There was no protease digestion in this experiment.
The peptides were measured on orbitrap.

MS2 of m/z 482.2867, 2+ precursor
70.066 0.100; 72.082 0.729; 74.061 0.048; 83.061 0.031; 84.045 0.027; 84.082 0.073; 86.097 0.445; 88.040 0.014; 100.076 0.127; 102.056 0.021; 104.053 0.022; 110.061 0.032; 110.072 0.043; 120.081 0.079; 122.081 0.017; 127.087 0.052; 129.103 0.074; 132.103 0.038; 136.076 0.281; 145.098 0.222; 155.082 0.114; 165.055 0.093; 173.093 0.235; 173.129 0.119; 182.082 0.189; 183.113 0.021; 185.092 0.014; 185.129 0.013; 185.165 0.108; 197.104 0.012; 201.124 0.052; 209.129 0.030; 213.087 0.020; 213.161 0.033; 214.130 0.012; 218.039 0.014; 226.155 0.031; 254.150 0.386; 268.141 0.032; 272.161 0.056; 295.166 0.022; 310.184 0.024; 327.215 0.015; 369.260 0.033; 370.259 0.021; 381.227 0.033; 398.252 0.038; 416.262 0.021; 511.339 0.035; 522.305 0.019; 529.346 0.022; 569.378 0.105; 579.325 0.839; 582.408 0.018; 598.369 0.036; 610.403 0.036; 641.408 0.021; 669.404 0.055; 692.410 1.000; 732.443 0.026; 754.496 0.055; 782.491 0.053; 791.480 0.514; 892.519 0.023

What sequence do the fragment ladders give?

Precursor (2+) at m/z 482.2867: neutral mass 962.559 Da.

Here is the y series, read from the C-terminus and starting from water plus a proton (19.018):
y1 182.082: +163.064 = Y
y2 295.166: +113.084 = L/I
y4 522.305: +227.139 = maybe A + R, or L/I + N, or Q + V; order not shown
y5 579.325: +57.020 = G
y6 692.410: +113.085 = L/I
y7 791.480: +99.070 = V
y8 892.519: +101.039 = T
Beyond the last y ion, up to the whole peptide (MH+): 71.05 = A

Starting from a proton (1.007), the b series reads from the N-terminus:
b2 173.093: +172.086 = maybe A + T; order not shown
b3 272.161: +99.068 = V
b 598.369: +326.208 = an open gap
b 669.404: +71.035 = A
b 782.491: +113.087 = L/I
The gap from the last b ion to the whole peptide (MH+, less water) is 163.06, which corresponds to Y

Across the two ladders, b 598.369 to the complement of y 522.305: 156.10 = R

The matching peptide is ATVLGRALY; 962.555 Da is its calculated mass. The steps do not tell L from I, so the letters chosen there are not shown by the ladders.

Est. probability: 0.99
Interpreted peaks: {"y1": 182.082, "y2": 295.166, "y4": 522.305, "y5": 579.325, "y6": 692.410, "y7": 791.480, "y8": 892.519, "b2": 173.093, "b3": 272.161, "b6": 598.369, "b7": 669.404, "b8": 782.491, "b2-H2O": 155.082, "b3-H2O": 254.150, "a2": 145.098, "a7": 641.408, "a8": 754.496, "int TV-CO": 173.129, "int TV-H2O": 183.113, "int AL": 185.129, "int VL-CO": 185.165, "int TV": 201.124, "int VL": 213.161, "int GR": 214.130, "int LGR": 327.215, "int LGRA": 398.252, "V immonium": 72.082, "T immonium": 74.061, "L/I immonium": 86.097, "Y immonium": 136.076}